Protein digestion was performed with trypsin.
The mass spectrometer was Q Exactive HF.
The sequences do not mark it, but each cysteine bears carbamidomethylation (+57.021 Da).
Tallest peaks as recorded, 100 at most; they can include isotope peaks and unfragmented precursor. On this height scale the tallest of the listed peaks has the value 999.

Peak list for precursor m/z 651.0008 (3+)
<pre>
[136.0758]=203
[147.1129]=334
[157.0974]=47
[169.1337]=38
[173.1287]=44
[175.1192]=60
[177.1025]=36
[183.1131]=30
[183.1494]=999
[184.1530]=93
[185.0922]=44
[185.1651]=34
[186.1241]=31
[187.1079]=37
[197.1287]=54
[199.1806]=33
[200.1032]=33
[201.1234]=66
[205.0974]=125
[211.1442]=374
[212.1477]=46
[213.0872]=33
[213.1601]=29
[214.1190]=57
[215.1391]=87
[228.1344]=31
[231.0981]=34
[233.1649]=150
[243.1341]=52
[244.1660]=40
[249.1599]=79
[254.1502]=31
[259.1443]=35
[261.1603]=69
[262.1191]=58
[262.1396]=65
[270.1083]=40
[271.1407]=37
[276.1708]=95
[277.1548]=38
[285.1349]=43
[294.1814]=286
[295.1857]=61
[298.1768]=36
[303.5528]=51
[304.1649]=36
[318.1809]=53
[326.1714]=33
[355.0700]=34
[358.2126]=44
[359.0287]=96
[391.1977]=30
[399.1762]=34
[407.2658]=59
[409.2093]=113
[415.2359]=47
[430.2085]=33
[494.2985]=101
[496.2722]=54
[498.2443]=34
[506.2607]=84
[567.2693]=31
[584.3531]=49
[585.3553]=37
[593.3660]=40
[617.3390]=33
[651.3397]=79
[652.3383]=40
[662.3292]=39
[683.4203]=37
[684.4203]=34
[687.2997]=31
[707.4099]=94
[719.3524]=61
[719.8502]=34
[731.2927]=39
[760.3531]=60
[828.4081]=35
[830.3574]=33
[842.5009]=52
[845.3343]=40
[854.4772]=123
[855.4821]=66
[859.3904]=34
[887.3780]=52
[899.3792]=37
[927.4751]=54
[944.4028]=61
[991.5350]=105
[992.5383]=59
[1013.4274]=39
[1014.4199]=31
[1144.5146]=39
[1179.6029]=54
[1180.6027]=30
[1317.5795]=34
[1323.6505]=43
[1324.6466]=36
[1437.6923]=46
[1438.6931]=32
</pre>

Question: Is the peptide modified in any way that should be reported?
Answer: No, there is none to report.

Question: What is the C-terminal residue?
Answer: Lysine [K].

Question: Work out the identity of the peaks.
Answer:
mz,ion
147.1129,y1 +K
294.1814,y2 +F
407.2658,y3 +L
494.2985,y4 +S
593.3660,y5 +V
707.4099,y6 +N
854.4772,y7 +F
991.5350,y8 +H
496.2722,y8^2
1179.6029,y10 +GM
1323.6505,y12 +GS
662.3292,y12^2
1437.6923,y13 +N
719.3524,y13^2
927.4751,y17^2
211.1442,b2 +PL
358.2126,b3 +F
415.2359,b4 +G
276.1708,y2-H2O
277.1548,y2-NH3
183.1494,a2
157.0974,int(GV)
173.1287,int(SL-CO)
177.1025,int(FG-CO)
183.1131,int(SL-H2O)
186.1241,int(VN-CO)
187.1079,int(VS)
201.1234,int(SL)
205.0974,int(FG)
214.1190,int(VN)
233.1649,int(LF-CO)
261.1603,int(LF)
262.1191,int(FN)
271.1407,int(GVN)
285.1349,int(HF)
304.1649,int(FGV)
318.1809,int(LFG)
399.1762,int(HFN)
498.2443,int(HFNV)
184.1530,a2 iso1
212.1477,b2 iso1
295.1857,y2 iso1
719.8502,y13^2 iso1
855.4821,y7 iso1
992.5383,y8 iso1
1180.6027,y10 iso1
1324.6466,y12 iso1
1438.6931,y13 iso1

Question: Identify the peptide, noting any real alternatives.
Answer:
1) PLFGVNGSGMHFNVSLFK 99%

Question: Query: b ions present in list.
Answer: b2, b3 and b4.

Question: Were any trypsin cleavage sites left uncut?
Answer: No missed sites.

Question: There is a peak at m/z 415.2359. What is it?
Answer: The ion b4 accounts for m/z 415.2359: the first 4 residues (PLFG), charge 1+.

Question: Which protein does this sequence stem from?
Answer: Glutamine synthetase (glnA, P0A040), residues 237 to 254; it is shared, with other genes numbering 3.